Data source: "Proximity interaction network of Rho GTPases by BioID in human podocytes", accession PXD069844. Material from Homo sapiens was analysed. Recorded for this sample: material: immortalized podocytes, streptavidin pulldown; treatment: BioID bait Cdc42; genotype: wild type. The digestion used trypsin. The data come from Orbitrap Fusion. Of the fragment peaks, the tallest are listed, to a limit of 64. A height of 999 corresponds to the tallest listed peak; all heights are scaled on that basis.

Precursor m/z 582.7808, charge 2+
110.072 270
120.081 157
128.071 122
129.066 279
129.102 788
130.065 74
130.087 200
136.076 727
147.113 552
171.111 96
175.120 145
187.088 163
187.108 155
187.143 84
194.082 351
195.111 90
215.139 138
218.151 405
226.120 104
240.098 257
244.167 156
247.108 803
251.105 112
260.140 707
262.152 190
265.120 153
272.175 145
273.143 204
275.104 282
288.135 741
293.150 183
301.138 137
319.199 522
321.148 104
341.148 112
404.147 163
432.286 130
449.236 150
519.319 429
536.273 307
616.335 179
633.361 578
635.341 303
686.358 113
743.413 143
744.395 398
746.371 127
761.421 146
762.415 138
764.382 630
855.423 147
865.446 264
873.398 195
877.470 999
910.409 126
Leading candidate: (pyro)-QYEQNSLTAK
Assignment confidence: 99%
Modified residues: cyclisation to pyroglutamate on the N-terminus
Formula: C50H77N13O19
Theoretical neutral mass: 1163.5459 Da
Precursor mass error: +1.0 ppm
Backbone bonds with an ion: 8 of 9
From protein: Rho GTPase-activating protein 29 (ARHGAP29, Q52LW3)
Residues: 1084-1093
Taxon: Homo sapiens
Precursor neutral mass: 1163.547 Da
Stretches of unproven order: Q1-Y2
Interpreted peaks: 129.102 -> y1-H2O, 130.087 -> y1-NH3, 136.076 -> immonium Y, 147.113 -> y1, 218.151 -> y2, 247.108 -> a2, 275.104 -> b2, 319.199 -> y3, 404.147 -> b3, 432.286 -> y4, 519.319 -> y5, 616.335 -> y6-NH3, 633.361 -> y6, 743.413 -> y7-H2O, 744.395 -> y7-NH3, 761.421 -> y7